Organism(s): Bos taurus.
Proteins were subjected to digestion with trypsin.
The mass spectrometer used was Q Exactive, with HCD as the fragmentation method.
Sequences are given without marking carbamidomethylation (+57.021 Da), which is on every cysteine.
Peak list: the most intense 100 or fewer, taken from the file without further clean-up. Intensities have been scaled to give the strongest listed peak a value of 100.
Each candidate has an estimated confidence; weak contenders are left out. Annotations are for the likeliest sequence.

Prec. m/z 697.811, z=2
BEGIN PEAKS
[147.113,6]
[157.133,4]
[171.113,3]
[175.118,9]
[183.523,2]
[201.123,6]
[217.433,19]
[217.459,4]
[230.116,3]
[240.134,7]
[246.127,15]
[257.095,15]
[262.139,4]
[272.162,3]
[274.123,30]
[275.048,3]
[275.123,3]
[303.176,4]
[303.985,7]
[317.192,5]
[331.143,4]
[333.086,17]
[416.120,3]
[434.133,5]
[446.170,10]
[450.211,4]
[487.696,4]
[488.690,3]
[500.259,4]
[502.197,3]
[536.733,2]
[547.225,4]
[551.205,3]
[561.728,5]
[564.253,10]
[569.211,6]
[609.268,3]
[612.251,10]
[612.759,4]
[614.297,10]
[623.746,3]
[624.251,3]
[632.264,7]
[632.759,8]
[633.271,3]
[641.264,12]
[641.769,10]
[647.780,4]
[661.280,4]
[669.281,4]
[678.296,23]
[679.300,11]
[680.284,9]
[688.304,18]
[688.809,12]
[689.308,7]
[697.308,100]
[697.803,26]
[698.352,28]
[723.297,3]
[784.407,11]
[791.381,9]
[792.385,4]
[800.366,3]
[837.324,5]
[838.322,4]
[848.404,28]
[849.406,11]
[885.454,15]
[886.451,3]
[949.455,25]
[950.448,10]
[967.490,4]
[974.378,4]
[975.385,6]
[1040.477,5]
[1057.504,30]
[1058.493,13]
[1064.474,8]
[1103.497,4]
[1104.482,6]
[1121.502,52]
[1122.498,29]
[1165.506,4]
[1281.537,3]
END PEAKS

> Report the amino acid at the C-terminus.
R, arginine.

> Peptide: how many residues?
12 residues.

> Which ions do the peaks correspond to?
1121.502 y10+, 1057.504 y10-CH4SO+, 274.123 b2+, 1122.498 y10+ iso1, 848.404 y7+, 949.455 y8+, 678.296 y5+, 333.086 internal CGD, 246.127 a2+, 885.454 y8-CH4SO+, 641.264 y11++, 679.300 y5+ iso1, 784.407 y7-CH4SO+, 849.406 y7+ iso1, 446.170 b4+, 614.297 y5-CH4SO+, 564.253 y4+, 641.769 y11++ iso1, 175.118 y1+, 791.381 y6+, 1064.474 y9+, 632.759 y11-NH3++, 632.264 y11-H2O++, 1104.482 y10-NH3+, 434.133 internal CGDT, 303.176 y2+, 450.211 y3+, 1103.497 y10-H2O+, 792.385 y6+ iso1, 500.259 y4-CH4SO+, 661.280 y5-NH3+, 331.143 b3+, 886.451 y8-CH4SO+ iso1, 609.268 y11-CH4SO++, 171.113 internal GL, 1281.537 y11+, 272.162 internal TGL

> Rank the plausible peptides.
LCGDTGLNNM(ox)QR (confident, 99%)

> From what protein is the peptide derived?
Importin 5 (IPO5, A0ABI0P597), residues 265 to 276.